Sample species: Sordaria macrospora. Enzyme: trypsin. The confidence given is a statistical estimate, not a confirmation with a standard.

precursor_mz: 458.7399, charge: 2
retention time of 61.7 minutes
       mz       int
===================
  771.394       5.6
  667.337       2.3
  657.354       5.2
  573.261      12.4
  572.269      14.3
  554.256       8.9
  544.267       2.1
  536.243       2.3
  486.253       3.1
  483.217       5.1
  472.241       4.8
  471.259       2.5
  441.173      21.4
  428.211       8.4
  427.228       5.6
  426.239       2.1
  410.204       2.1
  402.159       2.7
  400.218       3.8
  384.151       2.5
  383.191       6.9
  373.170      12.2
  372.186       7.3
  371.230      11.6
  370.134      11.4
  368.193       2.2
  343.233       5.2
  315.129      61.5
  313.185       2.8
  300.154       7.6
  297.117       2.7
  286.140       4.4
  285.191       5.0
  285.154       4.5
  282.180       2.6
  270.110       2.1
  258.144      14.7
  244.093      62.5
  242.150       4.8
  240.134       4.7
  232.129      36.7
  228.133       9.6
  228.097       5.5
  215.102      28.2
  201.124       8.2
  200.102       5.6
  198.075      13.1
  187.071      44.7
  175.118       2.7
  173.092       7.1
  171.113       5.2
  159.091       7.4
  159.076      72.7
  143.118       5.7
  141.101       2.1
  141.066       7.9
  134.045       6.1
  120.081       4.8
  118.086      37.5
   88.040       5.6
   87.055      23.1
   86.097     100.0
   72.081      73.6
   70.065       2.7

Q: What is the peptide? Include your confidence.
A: {"DAGAISGLNV": "firm"}

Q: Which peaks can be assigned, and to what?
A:
| m/z | ion |
|---|---|
| 72.08 | imm. V |
| 86.10 | imm. L/I |
| 87.06 | imm. N |
| 88.04 | a1 |
| 118.09 | y1 |
| 143.12 | GL-CO internal |
| 159.08 | a2 |
| 171.11 | GL internal |
| 187.07 | b2 |
| 200.10 | AGA internal |
| 201.12 | IS internal |
| 215.10 | y2-NH3 |
| 228.13 | LN internal |
| 232.13 | y2 |
| 240.13 | ISG-H2O internal |
| 242.15 | GAI internal |
| 244.09 | b3 |
| 258.14 | ISG internal |
| 285.15 | GLN internal |
| 297.12 | b4-H2O |
| 313.19 | AGAI internal |
| 315.13 | b4 |
| 371.23 | ISGL internal |
| 372.19 | SGLN internal |
| 400.22 | a5 |
| 410.20 | b5-H2O |
| 428.21 | b5 |
| 471.26 | y5-H2O |
| 472.24 | y5-NH3 |
| 554.26 | b7-H2O |
| 572.27 | b7 |
| 667.34 | b8-H2O |

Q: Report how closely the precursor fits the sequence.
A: The calculated m/z comes out at 458.7404, for an error of -1.0 ppm.